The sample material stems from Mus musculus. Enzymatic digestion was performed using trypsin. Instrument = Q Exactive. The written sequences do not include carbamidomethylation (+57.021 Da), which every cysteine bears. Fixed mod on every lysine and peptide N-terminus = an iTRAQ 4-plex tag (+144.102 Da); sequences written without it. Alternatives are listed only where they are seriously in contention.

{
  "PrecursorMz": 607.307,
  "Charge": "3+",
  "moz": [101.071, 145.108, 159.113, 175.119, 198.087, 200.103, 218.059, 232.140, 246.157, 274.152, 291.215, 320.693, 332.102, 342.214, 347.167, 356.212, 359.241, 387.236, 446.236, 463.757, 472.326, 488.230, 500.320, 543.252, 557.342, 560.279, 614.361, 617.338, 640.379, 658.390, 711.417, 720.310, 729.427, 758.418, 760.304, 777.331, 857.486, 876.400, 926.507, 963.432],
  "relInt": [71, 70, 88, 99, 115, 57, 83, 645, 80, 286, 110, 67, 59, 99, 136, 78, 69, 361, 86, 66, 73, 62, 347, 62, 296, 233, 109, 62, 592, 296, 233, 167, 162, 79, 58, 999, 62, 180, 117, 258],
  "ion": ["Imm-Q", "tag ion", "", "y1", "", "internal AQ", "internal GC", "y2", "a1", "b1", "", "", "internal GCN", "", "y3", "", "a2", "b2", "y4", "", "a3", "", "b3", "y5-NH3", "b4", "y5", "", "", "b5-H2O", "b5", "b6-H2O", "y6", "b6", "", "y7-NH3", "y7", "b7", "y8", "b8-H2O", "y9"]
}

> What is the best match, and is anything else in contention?
  EILGTAQSVGCNVDGR - very strong, 99%

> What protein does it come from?
Large ribosomal subunit protein uL11 (Rpl12, P35979), residues 131 to 146.

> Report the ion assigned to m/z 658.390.
At m/z 658.390 the ion is b5, which denotes the first 5 residues (EILGT), charge 1+.

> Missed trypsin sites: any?
No.

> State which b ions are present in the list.
b1, b2, b3, b4, b5, b6 and b7.